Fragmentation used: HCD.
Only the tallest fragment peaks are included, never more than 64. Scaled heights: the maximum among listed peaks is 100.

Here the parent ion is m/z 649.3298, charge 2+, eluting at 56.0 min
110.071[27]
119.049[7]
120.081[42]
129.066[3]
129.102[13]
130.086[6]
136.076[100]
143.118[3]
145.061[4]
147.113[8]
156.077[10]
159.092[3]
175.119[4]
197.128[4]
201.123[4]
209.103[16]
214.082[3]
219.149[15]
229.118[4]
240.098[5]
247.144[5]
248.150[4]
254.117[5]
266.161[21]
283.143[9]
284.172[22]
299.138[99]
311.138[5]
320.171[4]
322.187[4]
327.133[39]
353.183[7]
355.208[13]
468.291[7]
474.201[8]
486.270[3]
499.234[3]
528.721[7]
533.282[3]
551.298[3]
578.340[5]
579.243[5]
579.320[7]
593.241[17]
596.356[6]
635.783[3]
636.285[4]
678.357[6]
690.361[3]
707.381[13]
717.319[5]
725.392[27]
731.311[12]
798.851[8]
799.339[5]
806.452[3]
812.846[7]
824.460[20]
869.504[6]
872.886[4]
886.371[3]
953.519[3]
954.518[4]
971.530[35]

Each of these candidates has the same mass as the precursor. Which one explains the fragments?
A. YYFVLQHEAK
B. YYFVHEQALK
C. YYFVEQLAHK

Choice C, YYFVEQLAHK.

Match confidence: almost certain, 99%
Annotation:
- 147.113: y1 +K
- 284.172: y2 +H
- 355.208: y3 +A
- 468.291: y4 +L
- 596.356: y5 +Q
- 725.392: y6 +E
- 824.460: y7 +V
- 971.530: y8 +F
- 486.270: y8++
- 327.133: b2 +YY
- 474.201: b3 +F
- 129.102: y1-H2O
- 130.086: y1-NH3
- 266.161: y2-H2O
- 579.320: y5-NH3
- 707.381: y6-H2O
- 806.452: y7-H2O
- 953.519: y8-H2O
- 299.138: a2
- 201.123: int(VE-CO)
- 209.103: int(AH)
- 219.149: int(FV-CO)
- 229.118: int(VE)
- 247.144: int(FV)
- 283.143: int(YF-CO)
- 311.138: int(YF)
- 322.187: int(LAH)
- 110.071: imm(H)
- 120.081: imm(F)
- 136.076: imm(Y)
- 954.518: y8-H2O M+1